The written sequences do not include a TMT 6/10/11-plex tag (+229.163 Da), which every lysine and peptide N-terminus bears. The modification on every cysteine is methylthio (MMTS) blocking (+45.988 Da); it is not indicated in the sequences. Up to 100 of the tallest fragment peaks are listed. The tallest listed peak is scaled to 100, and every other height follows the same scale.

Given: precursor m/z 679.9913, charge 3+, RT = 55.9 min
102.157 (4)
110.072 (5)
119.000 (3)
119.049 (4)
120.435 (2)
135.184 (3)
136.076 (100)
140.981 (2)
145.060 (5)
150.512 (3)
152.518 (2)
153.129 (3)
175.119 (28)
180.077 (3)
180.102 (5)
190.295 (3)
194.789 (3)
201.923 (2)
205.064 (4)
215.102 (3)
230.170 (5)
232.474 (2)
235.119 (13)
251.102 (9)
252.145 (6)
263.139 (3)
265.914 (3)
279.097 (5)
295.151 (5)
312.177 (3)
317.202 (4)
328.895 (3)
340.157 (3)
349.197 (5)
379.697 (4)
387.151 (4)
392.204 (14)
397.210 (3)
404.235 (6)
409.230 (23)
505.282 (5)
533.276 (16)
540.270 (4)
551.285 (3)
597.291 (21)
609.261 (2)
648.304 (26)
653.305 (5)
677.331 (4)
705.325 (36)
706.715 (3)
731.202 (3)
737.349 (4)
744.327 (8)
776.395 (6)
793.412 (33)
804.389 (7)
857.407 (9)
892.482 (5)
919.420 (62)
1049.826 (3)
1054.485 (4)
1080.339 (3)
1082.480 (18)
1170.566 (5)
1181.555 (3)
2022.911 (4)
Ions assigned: 110.072 = immonium H, 136.076 = immonium Y, 175.119 = y(1), 205.064 = int(M[Oxidation]G), 215.102 = int(VD), 230.170 = tag ion, 235.119 = int(PH), 251.102 = int(DY-CO), 263.139 = int(YV), 279.097 = int(DY), 295.151 = y(2)-NH3, 312.177 = y(2), 317.202 = b(1), 387.151 = int(N[Deamidated]GVD), 392.204 = y(3)-NH3, 404.235 = b(2), 409.230 = y(3), 505.282 = a(3), 533.276 = b(3), 540.270 = y(4), 597.291 = y(5), 648.304 = b(4), 677.331 = a(5), 705.325 = b(5), 744.327 = y(6), 776.395 = a(6), 793.412 = y(7)-CH4SO, 804.389 = b(6), 857.407 = y(7), 892.482 = y(8)-CH4SO, 919.420 = b(7), 1054.485 = a(8), 1082.480 = b(8), 1170.566 = y(10)-CH4SO, 1181.555 = b(9)
Top candidate: SSEN[Deamidated]GVDYVIM[Oxidation]GMPHR, probability 99%
Elemental formula: C83[13C]4H137N22[15N]O29S2; Monoisotopic mass: 2036.9499 Da; Matched intensity: 83%; Cleavages seen: 15 of 15; Measured neutral mass: 2036.952 Da; Order not shown by the fragments: none

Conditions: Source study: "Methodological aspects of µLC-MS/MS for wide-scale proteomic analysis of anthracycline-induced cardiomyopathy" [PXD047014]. Organism(s): Oryctolagus cuniculus. Conditions of this sample: strain: New Zealand White; material: left ventricular myocardium; tmt channels: daunorubicin-treated and saline control, 3 animals each. Protein digestion was performed with trypsin. Measured on Q Exactive (HCD).